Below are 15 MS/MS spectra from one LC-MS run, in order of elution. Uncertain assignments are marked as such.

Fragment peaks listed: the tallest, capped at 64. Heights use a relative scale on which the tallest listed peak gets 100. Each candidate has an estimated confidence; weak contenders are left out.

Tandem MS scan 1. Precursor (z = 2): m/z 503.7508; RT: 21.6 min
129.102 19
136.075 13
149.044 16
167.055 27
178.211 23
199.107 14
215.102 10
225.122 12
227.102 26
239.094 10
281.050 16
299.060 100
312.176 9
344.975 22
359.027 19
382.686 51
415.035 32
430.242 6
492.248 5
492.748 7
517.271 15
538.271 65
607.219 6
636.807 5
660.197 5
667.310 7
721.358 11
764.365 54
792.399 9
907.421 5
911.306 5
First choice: (+42.01)-SIPEPEHR
Est. probability: 85%
Not ruled out: n/a
PTMs: acetylation on the N-terminus | Molecular formula: C43H67N13O15 | Species: Mycolicibacterium smegmatis | Neutral mass: 1005.487 Da
Peak assignments:
312.176,y2
538.271,y4
667.310,y5
764.365,y6
382.686,y6++
225.122,b2-H2O

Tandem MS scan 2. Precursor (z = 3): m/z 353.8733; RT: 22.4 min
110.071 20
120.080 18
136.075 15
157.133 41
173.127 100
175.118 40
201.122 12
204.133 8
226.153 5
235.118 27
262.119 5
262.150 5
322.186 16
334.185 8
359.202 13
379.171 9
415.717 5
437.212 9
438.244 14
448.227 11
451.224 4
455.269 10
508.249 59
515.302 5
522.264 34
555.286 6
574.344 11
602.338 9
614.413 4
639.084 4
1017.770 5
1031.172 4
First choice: RALGGFVPSR
Est. probability: 90%
Not ruled out: n/a
PTMs: none | Molecular formula: C47H78N16O12 | Species: Mycolicibacterium smegmatis | Neutral mass: 1058.598 Da
Peak assignments:
175.118,y1
262.150,y2
359.202,y3
455.269,b5
602.338,b6
438.244,b5-NH3
574.344,a6
262.119,internal GGF
120.080,imm F

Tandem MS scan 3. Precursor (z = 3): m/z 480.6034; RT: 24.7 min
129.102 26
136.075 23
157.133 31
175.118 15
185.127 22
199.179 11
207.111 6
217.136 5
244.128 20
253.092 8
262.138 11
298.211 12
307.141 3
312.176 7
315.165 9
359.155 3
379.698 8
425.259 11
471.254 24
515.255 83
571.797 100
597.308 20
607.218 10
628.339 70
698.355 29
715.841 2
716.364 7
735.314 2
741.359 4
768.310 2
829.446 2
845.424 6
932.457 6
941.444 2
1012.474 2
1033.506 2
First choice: ALILAAESGRPGER
Est. probability: 90%
Not ruled out: n/a
PTMs: none | Molecular formula: C61H106N20O20 | Neutral mass: 1438.788 Da
Peak assignments:
175.118,y1
379.698,y7++
515.255,y10++
571.797,y11++
628.339,y12++
185.127,b2
298.211,b3
597.308,y5-NH3
741.359,y7-NH3
941.444,y9-NH3
1012.474,y10-NH3
157.133,a2
359.155,internal AAES

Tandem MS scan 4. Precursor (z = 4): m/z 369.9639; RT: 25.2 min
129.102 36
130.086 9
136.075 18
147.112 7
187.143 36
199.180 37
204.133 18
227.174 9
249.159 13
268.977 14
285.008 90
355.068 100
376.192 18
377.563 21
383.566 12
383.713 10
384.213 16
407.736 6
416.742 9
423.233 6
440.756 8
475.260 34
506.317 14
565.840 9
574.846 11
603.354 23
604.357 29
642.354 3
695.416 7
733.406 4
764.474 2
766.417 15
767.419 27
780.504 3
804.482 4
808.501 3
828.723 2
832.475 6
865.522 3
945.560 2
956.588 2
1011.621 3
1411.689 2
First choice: LYGRDKVLAWQK
Est. probability: 60%
Not ruled out: n/a
Neutral mass: 1475.826 Da
Peak assignments:
147.112,y1
733.406,b6
832.475,b7
416.742,b7++
945.560,b8
129.102,y1-H2O
130.086,y1-NH3
407.736,b7-H2O++
249.159,a2
804.482,a7
136.075,imm Y

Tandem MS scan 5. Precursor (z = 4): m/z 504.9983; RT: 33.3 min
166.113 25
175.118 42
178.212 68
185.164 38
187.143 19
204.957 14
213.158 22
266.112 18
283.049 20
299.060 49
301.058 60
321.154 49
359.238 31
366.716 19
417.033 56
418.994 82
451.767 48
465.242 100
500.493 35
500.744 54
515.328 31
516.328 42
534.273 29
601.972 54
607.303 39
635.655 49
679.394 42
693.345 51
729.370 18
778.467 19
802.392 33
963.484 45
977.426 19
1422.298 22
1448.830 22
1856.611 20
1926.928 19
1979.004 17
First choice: QGPMFATAFHPEVTGDRR
Est. probability: 90%
Not ruled out: n/a
PTMs: none | Molecular formula: C88H133N27O26S | Species: Mycolicibacterium smegmatis | Neutral mass: 2015.964 Da
Peak assignments:
175.118,y1
166.113,y2++
465.242,y8++
607.303,y10++
693.345,y12++
802.392,y14++
266.112,b3-NH3
500.493,precursor-H2O++++
500.744,precursor-NH3++++

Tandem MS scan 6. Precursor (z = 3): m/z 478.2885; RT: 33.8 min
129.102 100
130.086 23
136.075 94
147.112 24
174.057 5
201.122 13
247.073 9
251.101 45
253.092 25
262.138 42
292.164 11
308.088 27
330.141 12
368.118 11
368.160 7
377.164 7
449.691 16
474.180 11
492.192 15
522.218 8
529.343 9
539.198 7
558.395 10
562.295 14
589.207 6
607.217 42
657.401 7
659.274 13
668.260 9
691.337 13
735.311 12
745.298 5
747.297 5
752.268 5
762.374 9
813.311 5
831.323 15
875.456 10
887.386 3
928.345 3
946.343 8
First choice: RYLEEAIKLGIK
Est. probability: 90%
Not ruled out: n/a
PTMs: none | Molecular formula: C66H113N17O18 | Species: Mycolicibacterium smegmatis | Neutral mass: 1431.844 Da
Peak assignments:
147.112,y1
558.395,y5
562.295,b4
691.337,b5
762.374,b6
875.456,b7
129.102,y1-H2O
130.086,y1-NH3
136.075,imm Y

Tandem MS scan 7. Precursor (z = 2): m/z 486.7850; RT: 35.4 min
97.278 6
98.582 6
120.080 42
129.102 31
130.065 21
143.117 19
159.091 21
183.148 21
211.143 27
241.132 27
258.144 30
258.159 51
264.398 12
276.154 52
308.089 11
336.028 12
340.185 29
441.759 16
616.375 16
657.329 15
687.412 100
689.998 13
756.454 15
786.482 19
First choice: WVATQLVR
Est. probability: 75%
Not ruled out: n/a
Neutral mass: 971.555 Da
Peak assignments:
616.375,y5
687.412,y6
786.482,y7
258.159,a2
159.091,imm W

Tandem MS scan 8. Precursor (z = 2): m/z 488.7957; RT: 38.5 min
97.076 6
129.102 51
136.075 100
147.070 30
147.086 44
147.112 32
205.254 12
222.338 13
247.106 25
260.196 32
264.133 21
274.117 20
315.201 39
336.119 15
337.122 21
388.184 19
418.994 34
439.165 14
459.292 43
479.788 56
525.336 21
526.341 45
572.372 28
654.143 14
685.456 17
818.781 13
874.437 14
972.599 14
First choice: QYLLAQLK
Est. probability: 95%
Not ruled out: n/a
PTMs: none | Molecular formula: C46H77N11O12 | Species: Mycolicibacterium smegmatis | Neutral mass: 975.577 Da
Peak assignments:
147.112,y1
260.196,y2
459.292,y4
572.372,y5
685.456,y6
129.102,y1-H2O
274.117,b2-H2O
388.184,b3-NH3
264.133,a2
479.788,precursor-H2O++
136.075,imm Y

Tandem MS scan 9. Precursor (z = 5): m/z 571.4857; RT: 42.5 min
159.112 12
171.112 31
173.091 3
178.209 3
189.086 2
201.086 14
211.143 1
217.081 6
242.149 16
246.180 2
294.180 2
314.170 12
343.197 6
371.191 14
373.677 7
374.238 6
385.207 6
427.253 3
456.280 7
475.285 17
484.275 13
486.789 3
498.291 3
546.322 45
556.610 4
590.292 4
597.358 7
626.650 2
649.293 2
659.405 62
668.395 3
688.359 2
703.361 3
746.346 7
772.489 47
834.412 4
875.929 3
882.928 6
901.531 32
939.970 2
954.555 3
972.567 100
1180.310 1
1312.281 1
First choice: LRADRGDAHNVSIFDTPLEPEMVDR
Est. probability: 60%
Not ruled out: n/a
Neutral mass: 2852.392 Da
Peak assignments:
649.293,y5
746.346,y6
373.677,y6++
703.361,b13++
834.412,b15++
556.610,b15+++
590.292,b16+++
875.929,b16-H2O++
Probably co-isolated: AVAELLATAGVK (2+, m/z 571.84): b2 171.112, b3 242.149, y2 246.180, b4 371.191, y4 374.238, y5 475.285, b5 484.275, y6 546.322, b6 597.358, y7 659.405, b7 668.395, y8 772.489, y9 901.531, y10 972.567

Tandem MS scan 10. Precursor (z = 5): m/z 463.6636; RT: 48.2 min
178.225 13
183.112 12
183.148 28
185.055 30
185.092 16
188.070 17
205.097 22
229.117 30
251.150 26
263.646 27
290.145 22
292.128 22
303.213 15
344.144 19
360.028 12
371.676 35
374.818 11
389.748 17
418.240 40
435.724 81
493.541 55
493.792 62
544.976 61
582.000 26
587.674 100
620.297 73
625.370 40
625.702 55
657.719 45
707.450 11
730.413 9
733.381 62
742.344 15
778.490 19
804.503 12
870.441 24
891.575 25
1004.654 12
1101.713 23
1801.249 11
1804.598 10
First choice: IDDPILRVPQLAIHLSDDRK
Est. probability: 90%
Not ruled out: n/a
PTMs: none | Molecular formula: C102H172N30O31 | Species: Mycolicibacterium smegmatis | Neutral mass: 2313.282 Da
Peak assignments:
303.213,y2
418.240,y3
620.297,y5
733.381,y6
870.441,y7
435.724,y7++
587.674,y15+++
625.370,y16+++
657.719,y17+++
229.117,b2
344.144,b3
251.150,internal IH
625.702,y16+++ M+1

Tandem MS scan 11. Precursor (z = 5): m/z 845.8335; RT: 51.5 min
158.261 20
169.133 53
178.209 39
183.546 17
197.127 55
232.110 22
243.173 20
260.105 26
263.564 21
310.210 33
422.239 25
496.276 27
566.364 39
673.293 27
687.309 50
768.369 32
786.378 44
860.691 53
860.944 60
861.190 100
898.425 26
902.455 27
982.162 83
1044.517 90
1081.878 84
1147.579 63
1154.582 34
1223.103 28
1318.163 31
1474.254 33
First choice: C(+57.02)VAGEIGVPVIADPTISTHIESLANKYNQSASPVGDKC(+57.02)VK
Est. probability: 60%
Not ruled out: n/a
Neutral mass: 4224.131 Da
Peak assignments:
1147.579,y11
1154.582,y21++
1223.103,y22++
982.162,y27+++
1081.878,y30+++
260.105,b2
687.309,b7
786.378,b8
768.369,b8-H2O
232.110,a2
310.210,internal PVI
496.276,internal PVIAD

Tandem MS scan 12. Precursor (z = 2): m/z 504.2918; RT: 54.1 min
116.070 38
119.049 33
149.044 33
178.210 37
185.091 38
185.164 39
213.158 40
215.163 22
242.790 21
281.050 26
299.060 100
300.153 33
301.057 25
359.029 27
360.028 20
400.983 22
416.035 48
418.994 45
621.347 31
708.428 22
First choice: LVAVDPLPSP
Est. probability: 60%
Not ruled out: n/a
Neutral mass: 1006.569 Da
Peak assignments:
116.070,y1
300.153,y3
213.158,b2
708.428,b7
185.091,y2-H2O
185.164,a2

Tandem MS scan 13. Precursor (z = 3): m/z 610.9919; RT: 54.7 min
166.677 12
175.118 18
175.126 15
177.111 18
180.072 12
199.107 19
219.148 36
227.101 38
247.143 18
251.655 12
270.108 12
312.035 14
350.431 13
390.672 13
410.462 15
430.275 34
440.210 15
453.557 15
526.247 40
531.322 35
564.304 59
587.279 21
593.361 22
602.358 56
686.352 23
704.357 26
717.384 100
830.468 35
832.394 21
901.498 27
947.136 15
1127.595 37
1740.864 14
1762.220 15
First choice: FVAGETVPEALDATAALR
Est. probability: 99%
Not ruled out: n/a
PTMs: none | Molecular formula: C81H131N21O27 | Species: Mycolicibacterium smegmatis | Neutral mass: 1829.954 Da
Peak assignments:
175.118,y1
430.275,y4
531.322,y5
602.358,y6
717.384,y7
830.468,y8
901.498,y9
1127.595,y11
564.304,y11++
247.143,b2
704.357,b7
587.279,b6-H2O
686.352,b7-H2O
219.148,a2
199.107,internal PE-CO
227.101,internal PE
526.247,internal PEALD

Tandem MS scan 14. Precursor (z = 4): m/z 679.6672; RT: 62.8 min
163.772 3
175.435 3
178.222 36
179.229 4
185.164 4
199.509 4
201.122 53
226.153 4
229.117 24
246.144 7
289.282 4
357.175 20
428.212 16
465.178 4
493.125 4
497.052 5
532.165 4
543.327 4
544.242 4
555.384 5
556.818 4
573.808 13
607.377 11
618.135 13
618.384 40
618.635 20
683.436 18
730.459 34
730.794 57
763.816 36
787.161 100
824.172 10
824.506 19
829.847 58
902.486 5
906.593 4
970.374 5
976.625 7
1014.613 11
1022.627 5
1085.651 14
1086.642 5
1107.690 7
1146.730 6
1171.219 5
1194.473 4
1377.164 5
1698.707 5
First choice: DLQAVAALRPILAAVKAETTKPVLVK
Est. probability: 90%
Not ruled out: n/a
PTMs: none | Molecular formula: C124H219N33O34 | Species: Mycolicibacterium smegmatis | Neutral mass: 2714.640 Da
Peak assignments:
555.384,y5
1014.613,y9
1085.651,y10
543.327,y10++
607.377,y11++
730.459,y21+++
787.161,y23+++
829.847,y24+++
229.117,b2
357.175,b3
428.212,b4
201.122,a2
226.153,internal KP
730.794,y21+++ M+1

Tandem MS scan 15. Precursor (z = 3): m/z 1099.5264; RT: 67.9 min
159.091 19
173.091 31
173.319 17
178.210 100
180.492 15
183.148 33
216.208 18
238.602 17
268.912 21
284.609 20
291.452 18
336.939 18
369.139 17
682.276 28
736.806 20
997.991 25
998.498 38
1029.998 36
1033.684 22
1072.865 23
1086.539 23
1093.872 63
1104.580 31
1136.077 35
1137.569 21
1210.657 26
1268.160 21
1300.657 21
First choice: no peptide assigned
Neutral mass: 3295.557 Da

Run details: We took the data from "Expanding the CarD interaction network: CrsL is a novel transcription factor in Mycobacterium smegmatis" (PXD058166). Sample: Mycolicibacterium smegmatis. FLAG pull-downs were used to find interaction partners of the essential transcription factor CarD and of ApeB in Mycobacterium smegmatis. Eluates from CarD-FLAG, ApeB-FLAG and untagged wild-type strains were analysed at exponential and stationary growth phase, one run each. Conditions of this sample: material: cells; genotype: ApeB-FLAG; treatment: anhydrotetracycline induction; dose: 10 ng/mL anhydrotetracycline; time: stationary phase (24 h); medium: Middlebrook 7H9 with 0.2% glycerol and 0.05% Tween 80; extract: anti-FLAG immunoprecipitation eluate. Proteins were proteolysed with trypsin. Setup: Orbitrap Fusion Lumos, HCD.